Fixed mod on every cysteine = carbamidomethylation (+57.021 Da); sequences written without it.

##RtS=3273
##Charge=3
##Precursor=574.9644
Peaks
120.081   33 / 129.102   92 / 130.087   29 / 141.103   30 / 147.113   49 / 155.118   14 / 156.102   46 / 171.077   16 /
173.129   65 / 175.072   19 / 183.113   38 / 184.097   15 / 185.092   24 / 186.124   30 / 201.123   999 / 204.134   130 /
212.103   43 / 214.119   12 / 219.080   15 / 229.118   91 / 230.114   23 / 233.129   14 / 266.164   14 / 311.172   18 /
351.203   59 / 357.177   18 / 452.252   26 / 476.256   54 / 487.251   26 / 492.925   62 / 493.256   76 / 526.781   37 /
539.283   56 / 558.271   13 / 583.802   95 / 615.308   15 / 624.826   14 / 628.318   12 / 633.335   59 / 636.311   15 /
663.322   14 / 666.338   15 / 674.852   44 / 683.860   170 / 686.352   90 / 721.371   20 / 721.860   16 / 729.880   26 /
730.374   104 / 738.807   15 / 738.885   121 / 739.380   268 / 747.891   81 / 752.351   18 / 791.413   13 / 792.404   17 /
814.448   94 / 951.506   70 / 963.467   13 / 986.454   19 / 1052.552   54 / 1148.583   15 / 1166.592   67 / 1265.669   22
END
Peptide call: DIQTVNTHKFSTFGK (0.99)
Elemental formula: C77H119N21O24 | Calculated mass: 1721.8737 Da | Explained intensity: 79% | Bond coverage: 13 of 14 | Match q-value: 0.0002 | Protein match: Protein 4.1 homolog isoform X1 (LOC113494423, A0A7E5VJS5) | Protein positions: 2670-2684 | Taxon: Trichoplusia ni | Observed mass: 1721.871 Da
Assigned peaks: 120.081 [imm. F], 129.102 [y1-H2O], 130.087 [y1-NH3], 147.113 [y1], 186.124 [y2-H2O], 201.123 [a2], 204.134 [y2], 212.103 [internal-QT-H2O], 214.119 [internal-VN], 229.118 [b2], 230.114 [internal-QT], 266.164 [internal-HK], 351.203 [y3], 357.177 [b3], 452.252 [y4], 476.256 [y8(2+)], 526.781 [y9(2+)], 539.283 [y5], 583.802 [y10(2+)], 624.826 [y11-NH3(2+)], 633.335 [y11(2+)], 674.852 [y12-H2O(2+)], 683.860 [y12(2+)], 686.352 [y6], 738.885 [y13-H2O(2+)], 739.380 [y13-NH3(2+)], 747.891 [y13(2+)], 814.448 [y7], 951.506 [y8], 1052.552 [y9], 1148.583 [y10-H2O], 1166.592 [y10], 1265.669 [y11]

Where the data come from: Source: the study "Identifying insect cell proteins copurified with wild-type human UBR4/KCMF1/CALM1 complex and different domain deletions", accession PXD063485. The sample comes from Trichoplusia ni. The sample: strain: High Five cells; material: purified recombinant human UBR4/KCMF1/CALM1 complex with copurified insect proteins; extract: HisTrap affinity and size-exclusion purification. Proteolytic enzyme: Asp-N. Setup: Orbitrap Exploris 480, HCD.